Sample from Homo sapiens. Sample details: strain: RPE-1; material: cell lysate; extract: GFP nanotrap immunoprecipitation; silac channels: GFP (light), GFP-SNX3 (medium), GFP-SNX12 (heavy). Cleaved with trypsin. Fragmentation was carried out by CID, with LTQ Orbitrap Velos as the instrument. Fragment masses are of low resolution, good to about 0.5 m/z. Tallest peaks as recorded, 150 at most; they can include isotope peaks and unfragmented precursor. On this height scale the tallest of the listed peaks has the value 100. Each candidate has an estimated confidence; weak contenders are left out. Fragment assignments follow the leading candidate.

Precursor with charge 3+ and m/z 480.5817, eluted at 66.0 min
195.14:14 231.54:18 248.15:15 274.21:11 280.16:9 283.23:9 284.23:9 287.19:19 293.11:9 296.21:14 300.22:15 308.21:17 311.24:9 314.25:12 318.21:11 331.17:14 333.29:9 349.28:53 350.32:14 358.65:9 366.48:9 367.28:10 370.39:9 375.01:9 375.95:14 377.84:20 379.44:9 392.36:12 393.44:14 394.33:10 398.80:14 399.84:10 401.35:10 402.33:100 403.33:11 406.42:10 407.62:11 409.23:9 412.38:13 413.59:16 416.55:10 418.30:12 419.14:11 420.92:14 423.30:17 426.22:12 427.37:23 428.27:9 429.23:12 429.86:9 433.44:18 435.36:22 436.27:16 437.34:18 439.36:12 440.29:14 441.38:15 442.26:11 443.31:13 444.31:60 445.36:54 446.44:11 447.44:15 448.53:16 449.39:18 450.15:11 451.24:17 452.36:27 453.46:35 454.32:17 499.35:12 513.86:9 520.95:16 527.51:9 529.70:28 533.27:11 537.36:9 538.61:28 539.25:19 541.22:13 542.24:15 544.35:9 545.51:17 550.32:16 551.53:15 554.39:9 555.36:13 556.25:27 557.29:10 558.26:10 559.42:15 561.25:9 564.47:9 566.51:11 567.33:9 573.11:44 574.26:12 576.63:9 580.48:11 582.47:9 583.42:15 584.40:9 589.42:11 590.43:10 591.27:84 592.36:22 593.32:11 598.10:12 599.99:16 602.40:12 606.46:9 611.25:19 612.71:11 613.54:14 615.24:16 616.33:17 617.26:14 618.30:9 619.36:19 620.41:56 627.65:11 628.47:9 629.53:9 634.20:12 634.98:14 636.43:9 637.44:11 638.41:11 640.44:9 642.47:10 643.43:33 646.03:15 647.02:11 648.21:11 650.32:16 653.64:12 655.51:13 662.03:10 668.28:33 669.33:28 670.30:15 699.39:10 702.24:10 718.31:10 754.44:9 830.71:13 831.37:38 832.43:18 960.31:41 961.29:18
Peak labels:
y5: 591.27
y4-H2O: 444.31
y9^2: 620.41
y3: 349.28
b10^2: 643.43
y5 M+1: 592.36
y6^2: 377.84
y3 M+1: 350.32
y6: 754.44
Matches:
* EAYK[+8.0142]WYELGHK[+8.0142]	very strong, 99%
Modified residues: a heavy SILAC label on K4 and a heavy SILAC label on K11
Precursor mass error: +1.2 ppm
Share of listed intensity explained: 14%
Bond coverage: 5 of 10
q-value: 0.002
Observed mass: 1438.723 Da
Order not shown by the fragments: E1-A2, Y3-W5, E7-L8, G9-H10